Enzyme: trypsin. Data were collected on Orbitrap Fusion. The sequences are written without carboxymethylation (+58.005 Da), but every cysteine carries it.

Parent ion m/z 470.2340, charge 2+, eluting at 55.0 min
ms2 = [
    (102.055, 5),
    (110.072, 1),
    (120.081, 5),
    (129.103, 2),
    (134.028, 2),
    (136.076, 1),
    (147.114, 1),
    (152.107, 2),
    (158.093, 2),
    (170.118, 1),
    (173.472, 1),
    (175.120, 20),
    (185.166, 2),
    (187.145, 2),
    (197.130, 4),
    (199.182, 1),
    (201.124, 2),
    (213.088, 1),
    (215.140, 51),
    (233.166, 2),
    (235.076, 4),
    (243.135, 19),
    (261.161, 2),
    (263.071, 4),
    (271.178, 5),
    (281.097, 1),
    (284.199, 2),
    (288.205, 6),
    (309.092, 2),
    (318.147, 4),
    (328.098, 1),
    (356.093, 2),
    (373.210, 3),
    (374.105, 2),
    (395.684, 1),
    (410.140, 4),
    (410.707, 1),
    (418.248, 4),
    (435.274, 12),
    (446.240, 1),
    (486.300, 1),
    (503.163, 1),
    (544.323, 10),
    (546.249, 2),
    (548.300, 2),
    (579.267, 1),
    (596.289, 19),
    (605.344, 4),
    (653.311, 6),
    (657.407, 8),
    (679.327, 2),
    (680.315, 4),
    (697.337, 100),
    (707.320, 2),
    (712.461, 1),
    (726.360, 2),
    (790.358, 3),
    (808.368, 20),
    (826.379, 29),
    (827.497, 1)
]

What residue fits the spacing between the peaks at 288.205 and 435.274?
Difference 147.069, in line with phenylalanine (F) (residue mass 147.068).

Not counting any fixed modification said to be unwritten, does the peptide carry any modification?
Modifications to report: none.

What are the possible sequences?
LETCFLR
Reliability: 99%

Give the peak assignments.
y1	175.120
y2	288.205
y3	435.274
y4	596.289
y5	697.337
y6	826.379
b2	243.135
y1-NH3	158.093
y2-NH3	271.178
y3-NH3	418.248
y4-NH3	579.267
y5-H2O	679.327
y5-NH3	680.315
y6-H2O	808.368
a2	215.140
int(FL-CO)	233.166
int(TC-CO)	235.076
int(FL)	261.161
int(TC)	263.071
int(CF-CO)	281.097
int(CF)	309.092
int(TCF)	410.140
immonium E	102.055
immonium F	120.081

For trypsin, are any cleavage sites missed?
Count: 0.

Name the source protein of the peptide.
Fibrillin-1 (FBN1, Q9TV36), residues 955 to 961; the same sequence is also encoded elsewhere (other genes: 8).

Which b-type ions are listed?
b2.